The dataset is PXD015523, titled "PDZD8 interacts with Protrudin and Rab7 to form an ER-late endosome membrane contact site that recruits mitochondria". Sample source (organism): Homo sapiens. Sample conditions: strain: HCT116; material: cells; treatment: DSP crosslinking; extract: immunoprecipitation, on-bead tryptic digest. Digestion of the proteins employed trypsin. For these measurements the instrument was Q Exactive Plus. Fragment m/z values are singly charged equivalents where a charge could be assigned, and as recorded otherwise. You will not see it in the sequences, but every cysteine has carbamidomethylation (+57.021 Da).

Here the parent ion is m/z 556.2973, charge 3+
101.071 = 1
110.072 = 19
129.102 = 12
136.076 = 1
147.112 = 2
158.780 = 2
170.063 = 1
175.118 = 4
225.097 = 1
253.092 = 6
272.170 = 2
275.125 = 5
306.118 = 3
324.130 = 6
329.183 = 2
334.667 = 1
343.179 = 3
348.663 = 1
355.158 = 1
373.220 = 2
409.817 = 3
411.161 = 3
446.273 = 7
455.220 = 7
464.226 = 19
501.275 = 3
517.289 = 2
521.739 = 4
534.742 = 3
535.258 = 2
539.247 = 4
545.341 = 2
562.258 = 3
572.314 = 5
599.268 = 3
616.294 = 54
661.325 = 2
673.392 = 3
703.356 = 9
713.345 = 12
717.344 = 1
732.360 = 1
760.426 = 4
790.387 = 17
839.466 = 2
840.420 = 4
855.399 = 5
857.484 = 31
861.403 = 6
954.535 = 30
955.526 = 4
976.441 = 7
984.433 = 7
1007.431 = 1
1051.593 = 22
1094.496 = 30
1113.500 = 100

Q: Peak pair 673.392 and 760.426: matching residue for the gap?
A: That is a gap of 87.034, so it matches serine (S) (residue mass 87.032).

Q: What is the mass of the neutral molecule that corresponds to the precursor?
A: Take the m/z, subtract 1.00728, multiply what remains by 3, and you get 1665.870 Da.

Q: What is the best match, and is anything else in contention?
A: HHLNNPPPSQVGLTR (confidence 99%)

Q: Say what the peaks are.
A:
101.07,imm. Q
110.07,imm. H
175.12,y(1)
275.13,b(2)
348.66,b(6)-NH3++
446.27,y(4)
517.29,y(10)-H2O++
545.34,y(5)
599.27,b(5)-NH3
616.29,b(5)
673.39,y(6)
713.35,b(6)
760.43,y(7)
839.47,y(8)-H2O
857.48,y(8)
954.54,y(9)
1051.59,y(10)

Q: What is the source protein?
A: Insulin receptor substrate 1 (IRS1, P35568), residues 287 to 301.

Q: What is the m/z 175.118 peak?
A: m/z 175.118 corresponds to y(1), i.e. the last residue (R), charge 1+.

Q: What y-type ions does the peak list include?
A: y1, y4, y5, y6, y7, y8, y9 and y10.